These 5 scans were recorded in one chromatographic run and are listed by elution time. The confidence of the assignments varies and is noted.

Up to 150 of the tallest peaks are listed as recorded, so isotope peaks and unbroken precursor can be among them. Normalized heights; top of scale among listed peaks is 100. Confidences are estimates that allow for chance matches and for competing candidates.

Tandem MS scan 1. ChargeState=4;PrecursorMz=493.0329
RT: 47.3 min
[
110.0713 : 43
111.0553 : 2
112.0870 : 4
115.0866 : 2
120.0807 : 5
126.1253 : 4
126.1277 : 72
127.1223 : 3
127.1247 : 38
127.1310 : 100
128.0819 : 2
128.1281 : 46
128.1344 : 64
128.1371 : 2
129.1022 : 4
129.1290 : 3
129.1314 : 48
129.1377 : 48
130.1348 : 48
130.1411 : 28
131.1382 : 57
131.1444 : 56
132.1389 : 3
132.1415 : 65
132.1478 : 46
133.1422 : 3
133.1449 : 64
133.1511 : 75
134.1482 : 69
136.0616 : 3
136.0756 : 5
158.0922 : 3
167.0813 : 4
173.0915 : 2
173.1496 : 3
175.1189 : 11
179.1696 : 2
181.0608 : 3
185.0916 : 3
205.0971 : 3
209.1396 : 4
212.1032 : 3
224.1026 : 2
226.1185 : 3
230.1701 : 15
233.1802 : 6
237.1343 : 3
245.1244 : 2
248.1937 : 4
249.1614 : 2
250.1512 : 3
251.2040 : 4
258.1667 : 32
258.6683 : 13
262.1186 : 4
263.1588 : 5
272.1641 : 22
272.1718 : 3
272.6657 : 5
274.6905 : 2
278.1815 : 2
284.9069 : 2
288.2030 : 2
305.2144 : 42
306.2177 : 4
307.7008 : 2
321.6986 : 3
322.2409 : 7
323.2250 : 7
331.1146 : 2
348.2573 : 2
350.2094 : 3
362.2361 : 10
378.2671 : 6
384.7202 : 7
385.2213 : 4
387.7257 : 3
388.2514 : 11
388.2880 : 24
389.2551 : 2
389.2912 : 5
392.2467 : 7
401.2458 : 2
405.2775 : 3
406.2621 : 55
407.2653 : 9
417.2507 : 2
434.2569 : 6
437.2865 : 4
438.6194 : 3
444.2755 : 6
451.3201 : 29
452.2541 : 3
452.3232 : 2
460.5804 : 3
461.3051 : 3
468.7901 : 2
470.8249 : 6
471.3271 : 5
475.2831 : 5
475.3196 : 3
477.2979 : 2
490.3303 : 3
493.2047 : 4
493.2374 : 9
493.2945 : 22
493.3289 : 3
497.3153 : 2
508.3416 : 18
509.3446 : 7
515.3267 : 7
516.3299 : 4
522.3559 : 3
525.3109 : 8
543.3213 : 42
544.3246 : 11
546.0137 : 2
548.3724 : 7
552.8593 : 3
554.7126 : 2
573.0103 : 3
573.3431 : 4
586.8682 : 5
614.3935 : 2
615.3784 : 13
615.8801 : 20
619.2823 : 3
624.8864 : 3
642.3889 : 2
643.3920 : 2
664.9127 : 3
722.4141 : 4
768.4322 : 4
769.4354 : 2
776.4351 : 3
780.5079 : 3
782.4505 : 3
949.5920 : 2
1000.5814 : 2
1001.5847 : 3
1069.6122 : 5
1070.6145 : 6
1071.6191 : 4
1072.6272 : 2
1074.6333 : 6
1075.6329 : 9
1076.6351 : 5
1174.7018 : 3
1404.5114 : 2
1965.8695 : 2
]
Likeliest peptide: (+304.21)-THVGS(+79.97)YK(+304.21)GK(+304.21)
Confidence: 99%
Theoretical neutral mass: 1968.1015 Da; From protein: G-rich sequence factor 1 (GRSF1, Q12849); Taxon: Homo sapiens; Observed mass: 1968.102 Da
Fragment assignments: 110.0713 = immonium H; 126.1253 = reporter; 126.1277 = reporter; 127.1223 = reporter; 127.1247 = reporter; 127.1310 = reporter; 128.1281 = reporter; 128.1344 = reporter; 128.1371 = reporter; 129.1290 = reporter; 129.1314 = reporter; 129.1377 = reporter; 130.1348 = reporter; 130.1411 = reporter; 131.1382 = reporter; 131.1444 = reporter; 132.1389 = reporter; 132.1415 = reporter; 132.1478 = reporter; 133.1422 = reporter; 133.1449 = reporter; 133.1511 = reporter; 134.1482 = reporter; 136.0756 = immonium Y; 209.1396 = int(HV-CO); 237.1343 = int(HV); 263.1588 = b2-H2O²⁺; 272.1641 = b2²⁺; 272.6657 = b2²⁺ isotope; 305.2144 = tag ion; 306.2177 = tag ion isotope; 321.6986 = b3²⁺; 350.2094 = b4²⁺; 378.2671 = a1; 384.7202 = b5-H3PO4²⁺; 385.2213 = b5-H3PO4²⁺ isotope; 406.2621 = b1; 407.2653 = b1 isotope; 451.3201 = y1; 452.3232 = y1 isotope; 470.8249 = y3²⁺; 471.3271 = y3²⁺ isotope; 490.3303 = y2-H2O; 508.3416 = y2; 509.3446 = y2 isotope; 515.3267 = a2; 516.3299 = a2 isotope; 525.3109 = b2-H2O; 543.3213 = b2; 544.3246 = b2 isotope; 586.8682 = y5-H3PO4²⁺; 614.3935 = a3; 615.3784 = y6-H3PO4²⁺; 642.3889 = b3; 664.9127 = y7-H3PO4²⁺; 768.4322 = b5-H3PO4; 769.4354 = b5-H3PO4 isotope

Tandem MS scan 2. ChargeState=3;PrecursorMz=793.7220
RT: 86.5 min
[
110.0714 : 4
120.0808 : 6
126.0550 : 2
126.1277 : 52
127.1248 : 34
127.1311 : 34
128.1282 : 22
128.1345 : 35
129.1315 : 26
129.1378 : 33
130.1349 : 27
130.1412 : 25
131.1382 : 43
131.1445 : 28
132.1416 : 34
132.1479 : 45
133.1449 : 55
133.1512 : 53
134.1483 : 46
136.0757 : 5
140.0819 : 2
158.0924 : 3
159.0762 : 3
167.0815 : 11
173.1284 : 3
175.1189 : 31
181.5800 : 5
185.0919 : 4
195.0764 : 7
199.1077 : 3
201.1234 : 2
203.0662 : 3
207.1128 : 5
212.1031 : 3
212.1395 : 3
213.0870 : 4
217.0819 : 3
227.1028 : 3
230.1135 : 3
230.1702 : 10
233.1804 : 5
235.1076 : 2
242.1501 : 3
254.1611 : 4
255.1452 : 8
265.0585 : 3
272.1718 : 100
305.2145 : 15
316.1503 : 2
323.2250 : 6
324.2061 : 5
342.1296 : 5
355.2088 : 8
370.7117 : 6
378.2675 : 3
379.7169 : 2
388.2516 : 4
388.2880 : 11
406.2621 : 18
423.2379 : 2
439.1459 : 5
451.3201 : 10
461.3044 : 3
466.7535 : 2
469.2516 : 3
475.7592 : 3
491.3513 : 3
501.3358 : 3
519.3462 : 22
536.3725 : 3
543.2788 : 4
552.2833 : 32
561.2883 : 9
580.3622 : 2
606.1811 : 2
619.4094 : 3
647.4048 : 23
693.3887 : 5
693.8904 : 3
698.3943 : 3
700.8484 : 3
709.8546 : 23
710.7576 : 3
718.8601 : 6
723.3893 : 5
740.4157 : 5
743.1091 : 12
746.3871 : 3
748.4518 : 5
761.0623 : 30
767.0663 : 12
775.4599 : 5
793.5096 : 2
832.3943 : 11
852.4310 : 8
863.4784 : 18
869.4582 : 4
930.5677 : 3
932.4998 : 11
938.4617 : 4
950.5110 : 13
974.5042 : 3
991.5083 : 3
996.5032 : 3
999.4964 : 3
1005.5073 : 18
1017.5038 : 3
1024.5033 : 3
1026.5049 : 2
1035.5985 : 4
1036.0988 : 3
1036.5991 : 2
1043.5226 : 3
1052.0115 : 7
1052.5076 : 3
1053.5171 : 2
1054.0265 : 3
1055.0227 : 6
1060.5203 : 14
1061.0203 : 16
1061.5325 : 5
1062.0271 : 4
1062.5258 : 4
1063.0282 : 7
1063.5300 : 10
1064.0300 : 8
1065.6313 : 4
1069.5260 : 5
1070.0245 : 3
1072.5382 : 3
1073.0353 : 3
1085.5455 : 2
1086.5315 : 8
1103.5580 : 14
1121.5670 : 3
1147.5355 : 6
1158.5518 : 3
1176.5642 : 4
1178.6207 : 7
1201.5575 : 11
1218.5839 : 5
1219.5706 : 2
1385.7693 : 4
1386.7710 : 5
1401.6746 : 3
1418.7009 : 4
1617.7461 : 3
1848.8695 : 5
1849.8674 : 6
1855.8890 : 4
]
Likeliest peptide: (+304.21)-TLQTDSIDSFETQRT(+79.97)PR
Confidence: 98%
Theoretical neutral mass: 2378.1440 Da; From protein: Retinoblastoma-associated protein (RB1, P06400); Taxon: Homo sapiens; Observed mass: 2378.144 Da
Fragment assignments: 120.0808 = immonium F; 126.1277 = reporter; 127.1248 = reporter; 127.1311 = reporter; 128.1282 = reporter; 128.1345 = reporter; 129.1315 = reporter; 129.1378 = reporter; 130.1349 = reporter; 130.1412 = reporter; 131.1382 = reporter; 131.1445 = reporter; 132.1416 = reporter; 132.1479 = reporter; 133.1449 = reporter; 133.1512 = reporter; 134.1483 = reporter; 158.0924 = y1-NH3; 173.1284 = int(SI-CO); 175.1189 = y1; 201.1234 = int(SI); 203.0662 = int(DS); 207.1128 = int(SF-CO); 212.1031 = int(QT-H2O); 217.0819 = int(TD); 230.1135 = int(QT); 235.1076 = int(SF); 242.1501 = int(LQ); 254.1611 = y2-H2O; 255.1452 = y2-NH3; 272.1718 = y2; 305.2145 = tag ion; 316.1503 = int(DSI); 355.2088 = y3-H3PO4; 370.7117 = y6-H3PO4²⁺; 378.2675 = a1; 406.2621 = b1; 491.3513 = a2; 501.3358 = b2-H2O; 519.3462 = b2; 552.2833 = y9-H3PO4²⁺; 619.4094 = a3; 647.4048 = b3; 709.8546 = y12-H3PO4²⁺; 740.4157 = y6-H3PO4; 748.4518 = b4; 761.0623 = precursor-H3PO4³⁺; 863.4784 = b5; 869.4582 = y7-H3PO4; 932.4998 = b6-H2O; 938.4617 = y16-H3PO4²⁺; 950.5110 = b6; 1005.5073 = b15-H3PO4²⁺; 1103.5580 = y9-H3PO4; 1178.6207 = b8; 1218.5839 = y10-H3PO4; 1418.7009 = y12-H3PO4

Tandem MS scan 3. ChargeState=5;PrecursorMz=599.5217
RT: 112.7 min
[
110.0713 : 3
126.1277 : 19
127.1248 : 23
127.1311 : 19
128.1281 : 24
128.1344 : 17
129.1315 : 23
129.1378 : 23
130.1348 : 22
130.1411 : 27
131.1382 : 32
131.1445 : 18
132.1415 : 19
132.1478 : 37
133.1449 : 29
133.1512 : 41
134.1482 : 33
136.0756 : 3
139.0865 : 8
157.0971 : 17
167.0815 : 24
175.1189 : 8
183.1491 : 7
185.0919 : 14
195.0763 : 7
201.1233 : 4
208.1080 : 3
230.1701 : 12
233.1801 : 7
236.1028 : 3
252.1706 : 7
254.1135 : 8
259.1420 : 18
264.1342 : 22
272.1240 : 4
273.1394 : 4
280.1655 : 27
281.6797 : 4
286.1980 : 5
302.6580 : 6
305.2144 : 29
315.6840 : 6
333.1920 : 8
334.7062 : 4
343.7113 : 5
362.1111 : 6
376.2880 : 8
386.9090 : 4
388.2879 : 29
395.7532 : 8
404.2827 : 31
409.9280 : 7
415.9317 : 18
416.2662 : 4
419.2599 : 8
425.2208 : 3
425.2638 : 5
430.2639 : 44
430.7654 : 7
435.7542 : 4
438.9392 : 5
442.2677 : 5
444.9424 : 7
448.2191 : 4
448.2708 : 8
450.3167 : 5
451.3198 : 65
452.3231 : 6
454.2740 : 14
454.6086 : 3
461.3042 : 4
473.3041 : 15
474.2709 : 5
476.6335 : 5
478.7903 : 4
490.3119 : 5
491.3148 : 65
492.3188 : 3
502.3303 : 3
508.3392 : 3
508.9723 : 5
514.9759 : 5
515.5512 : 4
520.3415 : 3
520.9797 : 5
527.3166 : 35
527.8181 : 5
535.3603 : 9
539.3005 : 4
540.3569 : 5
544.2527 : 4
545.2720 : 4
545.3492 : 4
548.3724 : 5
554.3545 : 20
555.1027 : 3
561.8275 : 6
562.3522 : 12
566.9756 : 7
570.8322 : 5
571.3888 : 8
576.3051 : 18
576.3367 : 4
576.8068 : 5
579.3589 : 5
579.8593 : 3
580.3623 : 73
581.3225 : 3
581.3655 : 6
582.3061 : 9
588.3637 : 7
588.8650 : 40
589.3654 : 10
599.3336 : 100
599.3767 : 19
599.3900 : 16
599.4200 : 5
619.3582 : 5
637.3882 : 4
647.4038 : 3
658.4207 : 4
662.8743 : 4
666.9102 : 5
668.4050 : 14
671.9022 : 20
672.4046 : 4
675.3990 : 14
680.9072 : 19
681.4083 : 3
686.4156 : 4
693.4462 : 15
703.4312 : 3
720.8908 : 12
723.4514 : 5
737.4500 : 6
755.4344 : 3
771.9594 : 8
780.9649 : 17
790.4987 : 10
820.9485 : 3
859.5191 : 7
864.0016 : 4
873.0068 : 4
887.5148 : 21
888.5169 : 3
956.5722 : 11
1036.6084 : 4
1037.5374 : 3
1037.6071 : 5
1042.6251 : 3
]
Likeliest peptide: (+304.21)-VSPSK(+304.21)S(+79.97)PSLSPSPPS(+79.97)PLEK(+304.21)
Confidence: 98%
Theoretical neutral mass: 2992.5745 Da; From protein: Microtubule-associated protein 1B (MAP1B, P46821); Taxon: Homo sapiens; Observed mass: 2992.572 Da
Fragment assignments: 126.1277 = reporter; 127.1248 = reporter; 127.1311 = reporter; 128.1281 = reporter; 128.1344 = reporter; 129.1315 = reporter; 129.1378 = reporter; 130.1348 = reporter; 130.1411 = reporter; 131.1382 = reporter; 131.1445 = reporter; 132.1415 = reporter; 132.1478 = reporter; 133.1449 = reporter; 133.1512 = reporter; 134.1482 = reporter; 157.0971 = int(SP-CO); 167.0815 = int(SP-H2O); 185.0919 = int(SP); 201.1233 = int(SL); 254.1135 = int(SPS-H2O); 272.1240 = int(SPS); 281.6797 = y2-H2O²⁺; 305.2144 = tag ion; 362.1111 = int(PPS(+79.97)); 376.2880 = a1; 395.7532 = y4²⁺; 404.2827 = b1; 430.2639 = y5-H3PO4²⁺; 430.7654 = y5-H3PO4²⁺ isotope; 451.3198 = y1; 452.3231 = y1 isotope; 473.3041 = b2-H2O; 478.7903 = y6-H3PO4²⁺; 491.3148 = b2; 492.3188 = b2 isotope; 502.3303 = int(SK(+304.21)-H2O); 520.3415 = int(SK(+304.21)); 527.3166 = y7-H3PO4²⁺; 527.8181 = y7-H3PO4²⁺ isotope; 545.3492 = b5-H2O²⁺; 554.3545 = b5²⁺; 562.3522 = y2-H2O; 570.8322 = y8-H3PO4²⁺; 576.3051 = y7²⁺; 576.8068 = y7²⁺ isotope; 580.3623 = y2; 581.3655 = y2 isotope; 588.3637 = b3; 588.8650 = b6-H3PO4²⁺; 589.3654 = b6-H3PO4²⁺ isotope; 619.3582 = y9-H3PO4²⁺; 637.3882 = b7-H3PO4²⁺; 647.4038 = a4; 662.8743 = y10-H3PO4²⁺; 675.3990 = b4; 680.9072 = b8-H3PO4²⁺; 681.4083 = b8-H3PO4²⁺ isotope; 693.4462 = y3; 720.8908 = b8-H2O²⁺; 737.4500 = b9-H3PO4²⁺; 780.9649 = b10-H3PO4²⁺; 790.4987 = y4; 820.9485 = b10-H2O²⁺; 859.5191 = y5-H3PO4; 873.0068 = b12-H3PO4²⁺; 956.5722 = y6-H3PO4

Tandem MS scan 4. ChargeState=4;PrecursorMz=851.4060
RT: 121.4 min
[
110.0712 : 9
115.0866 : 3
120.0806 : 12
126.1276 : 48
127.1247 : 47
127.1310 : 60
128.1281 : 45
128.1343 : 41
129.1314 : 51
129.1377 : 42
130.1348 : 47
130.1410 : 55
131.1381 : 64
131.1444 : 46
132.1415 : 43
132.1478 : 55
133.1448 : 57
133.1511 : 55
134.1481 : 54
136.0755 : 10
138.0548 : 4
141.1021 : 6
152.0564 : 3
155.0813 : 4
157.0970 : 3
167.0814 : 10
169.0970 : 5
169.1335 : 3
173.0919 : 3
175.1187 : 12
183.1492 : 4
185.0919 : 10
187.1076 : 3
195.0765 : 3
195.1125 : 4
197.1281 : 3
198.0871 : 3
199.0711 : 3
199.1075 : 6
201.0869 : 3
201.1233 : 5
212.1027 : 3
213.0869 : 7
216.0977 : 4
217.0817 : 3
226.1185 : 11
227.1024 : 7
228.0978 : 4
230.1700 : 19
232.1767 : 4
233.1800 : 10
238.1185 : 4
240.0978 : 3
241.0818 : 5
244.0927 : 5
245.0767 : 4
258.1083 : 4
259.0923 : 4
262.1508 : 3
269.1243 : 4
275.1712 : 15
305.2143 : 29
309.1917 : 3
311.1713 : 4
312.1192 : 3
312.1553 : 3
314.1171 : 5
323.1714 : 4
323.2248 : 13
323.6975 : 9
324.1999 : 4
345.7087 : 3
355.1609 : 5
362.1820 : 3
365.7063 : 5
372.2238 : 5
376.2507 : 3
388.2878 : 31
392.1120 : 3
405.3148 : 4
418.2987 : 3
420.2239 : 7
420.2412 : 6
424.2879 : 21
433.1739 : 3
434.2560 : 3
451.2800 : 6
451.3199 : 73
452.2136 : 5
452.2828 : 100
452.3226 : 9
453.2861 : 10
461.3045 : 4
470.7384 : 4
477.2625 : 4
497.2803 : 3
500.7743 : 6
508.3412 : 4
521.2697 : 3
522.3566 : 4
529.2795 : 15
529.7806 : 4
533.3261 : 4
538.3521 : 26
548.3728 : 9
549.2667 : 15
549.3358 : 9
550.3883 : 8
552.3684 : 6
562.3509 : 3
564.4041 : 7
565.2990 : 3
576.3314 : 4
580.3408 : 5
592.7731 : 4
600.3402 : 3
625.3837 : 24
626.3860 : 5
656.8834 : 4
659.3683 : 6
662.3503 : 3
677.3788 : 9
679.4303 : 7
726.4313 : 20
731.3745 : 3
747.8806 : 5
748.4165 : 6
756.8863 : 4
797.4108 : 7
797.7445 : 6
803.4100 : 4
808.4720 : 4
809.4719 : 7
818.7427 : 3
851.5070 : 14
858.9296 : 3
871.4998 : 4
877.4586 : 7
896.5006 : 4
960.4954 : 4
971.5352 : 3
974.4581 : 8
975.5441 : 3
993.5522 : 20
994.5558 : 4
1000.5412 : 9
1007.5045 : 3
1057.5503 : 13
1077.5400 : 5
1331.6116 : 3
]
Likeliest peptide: (+304.21)-FPPPQELS(+79.97)QDSFGSQASSAPSM(+15.99)TSSK(+304.21)
Confidence: 55%
Competing matches: (+304.21)-FPPPQELSQDS(+79.97)FGSQASSAPSM(+15.99)TSSK(+304.21) (confidence 15%); (+304.21)-FPPPQELSQDSFGSQAS(+79.97)SAPSM(+15.99)TSSK(+304.21) (confidence 5%); (+304.21)-FPPPQELSQDSFGS(+79.97)QASSAPSM(+15.99)TSSK(+304.21) (confidence 5%); another sequence or form (confidence 20%)
Too few site-determining ions to place the modification firmly.
From protein: AT-rich interactive domain-containing protein 1A (ARID1A, O14497); Taxon: Homo sapiens; Observed mass: 3401.595 Da
Fragment assignments (top candidate): 120.0806 = immonium F; 126.1276 = reporter; 127.1247 = reporter; 127.1310 = reporter; 128.1281 = reporter; 128.1343 = reporter; 129.1314 = reporter; 129.1377 = reporter; 130.1348 = reporter; 130.1410 = reporter; 131.1381 = reporter; 131.1444 = reporter; 132.1415 = reporter; 132.1478 = reporter; 133.1448 = reporter; 133.1511 = reporter; 134.1481 = reporter; 305.2143 = tag ion; 323.1714 = int(PPQ); 355.1609 = int(PQE); 420.2239 = int(PPPQ); 424.2879 = a1; 433.1739 = int(PSM(+15.99)T); 451.3199 = y1; 452.2136 = int(PPQE); 452.2828 = b1; 452.3226 = y1 isotope; 453.2861 = b1 isotope; 497.2803 = y7-CH4SO²⁺; 529.2795 = y7²⁺; 529.7806 = y7²⁺ isotope; 538.3521 = y2; 549.2667 = int(PPPQE); 549.3358 = b2; 565.2990 = int(PPQEL); 625.3837 = y3; 626.3860 = y3 isotope; 662.3503 = int(PPPQEL); 726.4313 = y4; 809.4719 = y5-CH4SO; 871.4998 = b5; 896.5006 = y6-CH4SO; 960.4954 = y6; 993.5522 = y7-CH4SO; 994.5558 = y7-CH4SO isotope; 1000.5412 = b6; 1057.5503 = y7

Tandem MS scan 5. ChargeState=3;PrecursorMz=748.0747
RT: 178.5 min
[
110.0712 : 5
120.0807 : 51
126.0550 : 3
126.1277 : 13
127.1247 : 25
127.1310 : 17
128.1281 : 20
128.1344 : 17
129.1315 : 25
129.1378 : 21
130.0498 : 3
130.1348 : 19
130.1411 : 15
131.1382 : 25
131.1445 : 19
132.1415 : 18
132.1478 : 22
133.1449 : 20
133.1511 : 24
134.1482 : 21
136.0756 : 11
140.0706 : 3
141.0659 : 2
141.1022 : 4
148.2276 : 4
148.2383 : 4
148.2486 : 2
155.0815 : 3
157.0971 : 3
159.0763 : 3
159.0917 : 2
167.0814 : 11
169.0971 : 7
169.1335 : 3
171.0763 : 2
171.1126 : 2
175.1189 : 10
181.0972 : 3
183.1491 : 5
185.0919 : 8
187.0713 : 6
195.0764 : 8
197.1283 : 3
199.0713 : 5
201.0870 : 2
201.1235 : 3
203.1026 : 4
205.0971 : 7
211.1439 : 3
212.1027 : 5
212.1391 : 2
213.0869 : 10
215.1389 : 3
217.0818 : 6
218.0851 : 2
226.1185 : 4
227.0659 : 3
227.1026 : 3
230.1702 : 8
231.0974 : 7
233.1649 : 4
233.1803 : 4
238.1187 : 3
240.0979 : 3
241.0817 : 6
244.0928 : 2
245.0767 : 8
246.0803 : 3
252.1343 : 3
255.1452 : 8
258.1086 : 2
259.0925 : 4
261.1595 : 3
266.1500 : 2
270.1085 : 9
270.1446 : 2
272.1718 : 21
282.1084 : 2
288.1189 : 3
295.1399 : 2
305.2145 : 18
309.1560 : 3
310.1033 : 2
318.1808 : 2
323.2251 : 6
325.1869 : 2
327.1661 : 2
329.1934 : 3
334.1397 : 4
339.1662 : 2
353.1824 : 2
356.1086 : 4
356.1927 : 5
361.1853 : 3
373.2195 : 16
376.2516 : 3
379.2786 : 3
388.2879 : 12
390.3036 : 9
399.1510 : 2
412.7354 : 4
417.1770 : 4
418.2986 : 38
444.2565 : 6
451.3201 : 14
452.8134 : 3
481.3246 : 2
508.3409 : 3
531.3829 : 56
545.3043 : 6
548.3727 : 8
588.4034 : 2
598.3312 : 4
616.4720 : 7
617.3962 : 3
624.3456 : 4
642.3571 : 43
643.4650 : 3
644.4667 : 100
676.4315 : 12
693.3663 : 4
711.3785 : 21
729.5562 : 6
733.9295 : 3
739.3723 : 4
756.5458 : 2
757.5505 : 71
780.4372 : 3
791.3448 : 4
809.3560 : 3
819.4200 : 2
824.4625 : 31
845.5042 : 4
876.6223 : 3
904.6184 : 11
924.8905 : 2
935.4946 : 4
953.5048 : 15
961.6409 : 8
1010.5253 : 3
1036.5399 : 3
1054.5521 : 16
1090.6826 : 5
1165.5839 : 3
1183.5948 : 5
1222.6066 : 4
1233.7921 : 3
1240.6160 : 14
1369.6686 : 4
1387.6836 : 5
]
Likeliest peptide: (+304.21)-ILLLFGETELS(+79.97)PTATPR
Confidence: 99%
Theoretical neutral mass: 2241.1982 Da; From protein: NFATC2-interacting protein (NFATC2IP, Q8NCF5); Taxon: Homo sapiens; Observed mass: 2241.202 Da
Fragment assignments: 120.0807 = immonium F; 126.1277 = reporter; 127.1247 = reporter; 127.1310 = reporter; 128.1281 = reporter; 128.1344 = reporter; 129.1315 = reporter; 129.1378 = reporter; 130.1348 = reporter; 130.1411 = reporter; 131.1382 = reporter; 131.1445 = reporter; 132.1415 = reporter; 132.1478 = reporter; 133.1449 = reporter; 133.1511 = reporter; 134.1482 = reporter; 159.0763 = int(GE-CO); 175.1189 = y1; 187.0713 = int(GE); 203.1026 = int(ET-CO); 205.0971 = int(FG); 213.0869 = int(ET-H2O); 231.0974 = int(ET); 233.1649 = int(LF-CO); 252.1343 = int(PTA-H2O); 255.1452 = y2-NH3; 261.1595 = int(LF); 270.1085 = int(GET-H2O); 270.1446 = int(PTA); 272.1718 = y2; 288.1189 = int(GET); 305.2145 = tag ion; 318.1808 = int(LFG); 334.1397 = int(FGE); 356.1927 = y3-NH3; 373.2195 = y3; 390.3036 = a1; 412.7354 = y8-H3PO4²⁺; 418.2986 = b1; 444.2565 = y4; 531.3829 = b2; 545.3043 = y5; 616.4720 = a3; 624.3456 = y6-H2O; 642.3571 = y6; 644.4667 = b3; 711.3785 = y7-H3PO4; 729.5562 = a4; 757.5505 = b4; 791.3448 = y7-H2O; 809.3560 = y7; 824.4625 = y8-H3PO4; 876.6223 = a5; 904.6184 = b5; 953.5048 = y9-H3PO4; 961.6409 = b6; 1054.5521 = y10-H3PO4; 1090.6826 = b7; 1183.5948 = y11-H3PO4; 1240.6160 = y12-H3PO4; 1387.6836 = y13-H3PO4

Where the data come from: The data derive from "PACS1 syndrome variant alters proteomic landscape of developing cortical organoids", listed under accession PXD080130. This one is from Homo sapiens. The sample: material: cortical organoids. The enzyme used for digestion was trypsin. Instrument used: Orbitrap Fusion Lumos. Fragmentation used: HCD.